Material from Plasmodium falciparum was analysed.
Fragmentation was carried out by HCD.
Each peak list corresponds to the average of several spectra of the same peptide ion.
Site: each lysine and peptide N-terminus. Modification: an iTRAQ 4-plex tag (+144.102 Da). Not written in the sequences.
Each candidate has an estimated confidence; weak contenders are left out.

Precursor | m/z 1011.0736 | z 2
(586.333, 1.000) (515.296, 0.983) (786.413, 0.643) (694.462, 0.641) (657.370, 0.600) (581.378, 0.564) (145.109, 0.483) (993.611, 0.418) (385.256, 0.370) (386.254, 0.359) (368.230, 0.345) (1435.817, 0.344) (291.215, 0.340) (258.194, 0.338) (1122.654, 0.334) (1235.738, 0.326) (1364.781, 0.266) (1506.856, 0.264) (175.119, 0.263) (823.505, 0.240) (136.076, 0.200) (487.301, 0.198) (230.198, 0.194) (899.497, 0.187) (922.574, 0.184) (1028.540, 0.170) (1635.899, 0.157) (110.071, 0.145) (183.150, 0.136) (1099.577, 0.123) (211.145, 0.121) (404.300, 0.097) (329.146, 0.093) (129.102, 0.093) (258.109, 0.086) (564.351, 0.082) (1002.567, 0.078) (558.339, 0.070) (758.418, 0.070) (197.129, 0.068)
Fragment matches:
175.119 y1 +R
385.256 y3 +PI
581.378 y5 +PV
694.462 y6 +L
823.505 y7 +E
922.574 y8 +V
993.611 y9 +A
1122.654 y10 +E
1235.738 y11 +L
1364.781 y12 +E
1435.817 y13 +A
1506.856 y14 +A
1635.899 y15 +E
258.194 b1 +L
386.254 b2 +Q
515.296 b3 +E
586.333 b4 +A
657.370 b5 +A
786.413 b6 +E
899.497 b7 +L
1028.540 b8 +E
1099.577 b9 +A
564.351 y5-NH3
230.198 a1
487.301 a3
558.339 a4
758.418 a6
1002.567 precursor-NH3++
183.150 internal LP-CO
197.129 internal PV
211.145 internal LP
258.109 internal QE
329.146 internal QEA
145.109 cleaved tag
ID: LQEAAELEAVELPVPIR - 0.99
PTMs: only the fixed ones | Formula: C88[13C]3H153N22[15N]O28 | Calculated mass: 2020.1326 Da | Share of listed intensity explained: 90% | Bond coverage: 14 of 16